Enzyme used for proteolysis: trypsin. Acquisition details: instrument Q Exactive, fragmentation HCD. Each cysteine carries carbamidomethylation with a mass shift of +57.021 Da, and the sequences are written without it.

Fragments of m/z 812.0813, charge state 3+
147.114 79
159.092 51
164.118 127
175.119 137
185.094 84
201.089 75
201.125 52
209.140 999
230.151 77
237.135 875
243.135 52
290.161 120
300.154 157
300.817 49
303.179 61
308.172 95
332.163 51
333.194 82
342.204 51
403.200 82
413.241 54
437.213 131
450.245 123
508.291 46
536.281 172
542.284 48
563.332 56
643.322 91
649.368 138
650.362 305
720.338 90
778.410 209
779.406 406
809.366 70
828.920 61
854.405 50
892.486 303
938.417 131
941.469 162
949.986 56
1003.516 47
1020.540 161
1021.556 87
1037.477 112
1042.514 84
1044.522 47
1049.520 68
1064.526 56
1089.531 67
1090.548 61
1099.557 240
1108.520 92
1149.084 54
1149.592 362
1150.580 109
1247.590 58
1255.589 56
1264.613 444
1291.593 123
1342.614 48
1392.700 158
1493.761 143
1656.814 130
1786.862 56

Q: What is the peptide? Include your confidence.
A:
- HVAEVLEYTKDEQLESLFQR - confident

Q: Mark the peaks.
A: y1 at 175.119 | y2 at 303.179 | y3 at 450.245 | y4 at 563.332 | y5 at 650.362 | y6 at 779.406 | y7 at 892.486 | y8 at 1020.540 | y9 at 1149.592 | y10 at 1264.613 | y11 at 1392.700 | y12 at 1493.761 | y13 at 1656.814 | y13++ at 828.920 | y15++ at 949.986 | y18++ at 1099.557 | y19++ at 1149.084 | b2 at 237.135 | b3 at 308.172 | b4 at 437.213 | b5 at 536.281 | b6 at 649.368 | b7 at 778.410 | b8 at 941.469 | b9 at 1042.514 | b11++ at 643.322 | y8-NH3 at 1003.516 | y10-NH3 at 1247.590 | y18-H2O++ at 1090.548 | b3-H2O at 290.161 | a2 at 209.140 | a5 at 508.291 | int AE at 201.089 | int SL at 201.125 | int TK at 230.151 | int LE at 243.135 | int VAE at 300.154 | int EVL at 342.204 | int AEVL at 413.241
Likely also present: IAPSFAVESM(+15.99)EDALK/2 at m/z 812.40, with y1 at 147.114 | y7 at 809.366 | y8 at 938.417 | y9 at 1037.477 | y10 at 1108.520 | y11 at 1255.589 | y12 at 1342.614